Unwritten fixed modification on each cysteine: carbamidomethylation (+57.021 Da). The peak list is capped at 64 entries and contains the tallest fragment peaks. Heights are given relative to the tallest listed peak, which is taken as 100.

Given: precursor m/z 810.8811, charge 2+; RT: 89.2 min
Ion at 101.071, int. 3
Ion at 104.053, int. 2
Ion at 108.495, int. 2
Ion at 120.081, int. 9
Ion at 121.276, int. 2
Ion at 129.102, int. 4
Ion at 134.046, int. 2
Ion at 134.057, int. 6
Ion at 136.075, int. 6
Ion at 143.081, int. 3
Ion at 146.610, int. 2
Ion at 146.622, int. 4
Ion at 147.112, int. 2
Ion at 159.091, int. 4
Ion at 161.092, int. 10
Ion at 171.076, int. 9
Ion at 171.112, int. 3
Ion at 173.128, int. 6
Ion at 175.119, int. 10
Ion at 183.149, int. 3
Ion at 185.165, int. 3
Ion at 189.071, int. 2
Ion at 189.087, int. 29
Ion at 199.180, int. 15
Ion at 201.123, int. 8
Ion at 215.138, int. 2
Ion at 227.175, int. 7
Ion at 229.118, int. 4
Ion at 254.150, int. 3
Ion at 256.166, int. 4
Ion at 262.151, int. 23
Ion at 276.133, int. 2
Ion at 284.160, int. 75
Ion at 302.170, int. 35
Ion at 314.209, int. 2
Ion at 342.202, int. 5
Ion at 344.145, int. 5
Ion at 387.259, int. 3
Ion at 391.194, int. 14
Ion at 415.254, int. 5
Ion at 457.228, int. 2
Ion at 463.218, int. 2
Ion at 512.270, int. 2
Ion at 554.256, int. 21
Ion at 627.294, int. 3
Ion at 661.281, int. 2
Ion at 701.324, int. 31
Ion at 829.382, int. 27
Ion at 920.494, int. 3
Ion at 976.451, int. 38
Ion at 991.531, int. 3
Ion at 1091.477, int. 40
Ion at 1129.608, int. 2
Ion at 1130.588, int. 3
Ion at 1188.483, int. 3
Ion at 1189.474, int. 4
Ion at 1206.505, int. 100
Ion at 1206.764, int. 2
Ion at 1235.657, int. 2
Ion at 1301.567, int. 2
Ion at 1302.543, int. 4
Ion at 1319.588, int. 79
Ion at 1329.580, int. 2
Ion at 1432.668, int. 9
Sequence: TSILDDFQFYESR, confident, 99%
Modifications: none | Elemental formula: C73H105N17O25 | Theoretical neutral mass: 1619.7468 Da | Backbone bonds with an ion: 11 of 12 | Precursor neutral mass: 1619.748 Da
Assigned peaks:
| m/z | ion |
|---|---|
| 101.071 | immonium Q |
| 120.081 | immonium F |
| 136.075 | immonium Y |
| 161.092 | a2 |
| 171.076 | b2-H2O |
| 173.128 | int(SI-CO) |
| 175.119 | y1 |
| 189.087 | b2 |
| 199.180 | int(IL-CO) |
| 201.123 | int(SI) |
| 227.175 | int(IL) |
| 229.118 | int(LD) |
| 262.151 | y2 |
| 276.133 | int(FQ) |
| 284.160 | b3-H2O |
| 302.170 | b3 |
| 314.209 | int(SIL) |
| 342.202 | int(ILD) |
| 344.145 | int(LDD) |
| 387.259 | a4 |
| 391.194 | y3 |
| 415.254 | b4 |
| 457.228 | int(ILDD) |
| 512.270 | b5-H2O |
| 554.256 | y4 |
| 627.294 | b6-H2O |
| 701.324 | y5 |
| 829.382 | y6 |
| 976.451 | y7 |
| 1091.477 | y8 |
| 1188.483 | y9-H2O |
| 1189.474 | y9-NH3 |
| 1206.505 | y9 |
| 1301.567 | y10-H2O |
| 1319.588 | y10 |
| 1432.668 | y11 |

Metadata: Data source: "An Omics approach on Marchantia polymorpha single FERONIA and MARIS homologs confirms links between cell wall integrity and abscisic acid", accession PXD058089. The biological source of the sample is Marchantia polymorpha. Sample conditions: run type: fraction series; material: thallus with rhizoids; pooled conditions: Tak-1, Tak-2, Mpfer-1, Mpmri-1; extract: strong cation exchange fractionation; fraction: SCX fraction 8. Protease used: trypsin. Instrument and fragmentation method: Q Exactive Plus, HCD.